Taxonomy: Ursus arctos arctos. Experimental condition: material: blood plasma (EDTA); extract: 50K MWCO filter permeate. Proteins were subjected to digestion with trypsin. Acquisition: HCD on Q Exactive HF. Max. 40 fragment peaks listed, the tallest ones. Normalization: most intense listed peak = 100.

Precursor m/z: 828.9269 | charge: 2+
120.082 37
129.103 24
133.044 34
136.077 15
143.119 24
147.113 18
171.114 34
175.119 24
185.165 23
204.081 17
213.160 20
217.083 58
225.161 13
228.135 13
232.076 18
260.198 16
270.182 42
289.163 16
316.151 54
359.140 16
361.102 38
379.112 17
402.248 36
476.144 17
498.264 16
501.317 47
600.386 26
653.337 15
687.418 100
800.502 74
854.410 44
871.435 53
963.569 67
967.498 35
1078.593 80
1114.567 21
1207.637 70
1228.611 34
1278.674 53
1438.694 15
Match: TDVINFLSNFMDLK [90%]
PTMs: none | Elemental formula: C75H117N17O23S | Precursor error: +9.9 ppm | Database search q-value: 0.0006 | Observed mass: 1655.839 Da
Explained peaks: 120.082 (imm(F)) | 129.103 (y(1)-H2O) | 147.113 (y(1)) | 217.083 (b(2)) | 260.198 (y(2)) | 316.151 (b(3)) | 653.337 (y(5)) | 854.410 (y(7)) | 967.498 (y(8)) | 1114.567 (y(9)) | 1228.611 (y(10))